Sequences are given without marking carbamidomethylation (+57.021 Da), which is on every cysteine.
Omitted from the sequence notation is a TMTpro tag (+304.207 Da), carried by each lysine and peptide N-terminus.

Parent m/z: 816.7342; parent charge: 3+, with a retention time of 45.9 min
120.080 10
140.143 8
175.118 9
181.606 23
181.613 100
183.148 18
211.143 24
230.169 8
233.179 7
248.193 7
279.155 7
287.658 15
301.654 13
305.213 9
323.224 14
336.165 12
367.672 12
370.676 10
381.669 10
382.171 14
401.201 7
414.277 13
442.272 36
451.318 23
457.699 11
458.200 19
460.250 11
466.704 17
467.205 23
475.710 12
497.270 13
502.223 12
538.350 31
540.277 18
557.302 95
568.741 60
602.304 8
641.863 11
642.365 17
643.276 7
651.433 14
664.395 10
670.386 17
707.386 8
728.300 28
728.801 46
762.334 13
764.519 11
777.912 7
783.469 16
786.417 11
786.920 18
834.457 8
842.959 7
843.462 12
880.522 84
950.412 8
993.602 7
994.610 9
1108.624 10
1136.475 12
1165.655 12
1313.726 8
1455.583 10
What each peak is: 120.080 = Imm-F | 175.118 = y1 | 183.148 = int LP-CO | 211.143 = int LP | 279.155 = y5++ | 301.654 = b2++ | 305.213 = intact tag | 381.669 = b3++ | 414.277 = a1 | 442.272 = b1 | 460.250 = y4 | 466.704 = b5-H2O++ | 475.710 = b5++ | 502.223 = b6-H2O++ | 540.277 = y5-NH3 | 557.302 = y5 | 568.741 = b7++ | 602.304 = b2 | 670.386 = y6 | 728.300 = b10++ | 728.801 = b10++ iso1 | 762.334 = b3 | 783.469 = y7 | 880.522 = y8 | 950.412 = b5 | 993.602 = y9 | 994.610 = y9 iso1 | 1108.624 = y10 | 1136.475 = b7 | 1165.655 = y11 | 1455.583 = b10
ID: HCCSTADFGDLPLLPPTSR (0.99)
Modified residues: only the fixed ones; Monoisotopic mass: 2447.1898 Da; Precursor error: -3.7 ppm; Matched intensity: 56%; Bond coverage: 14 of 18; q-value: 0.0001; Source protein: Retinoic acid-induced protein 1 (RAI1, Q7Z5J4); Residues: 843-861; Organism: Homo sapiens; Order taken from the database: S4-T5, A6-D7, P16-S18

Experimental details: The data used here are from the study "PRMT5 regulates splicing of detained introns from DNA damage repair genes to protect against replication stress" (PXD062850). Species sampled: Homo sapiens. The sample: material: Merkel cell carcinoma cells. The proteins had been digested by trypsin. Instrument: Orbitrap Eclipse; fragmentation: HCD.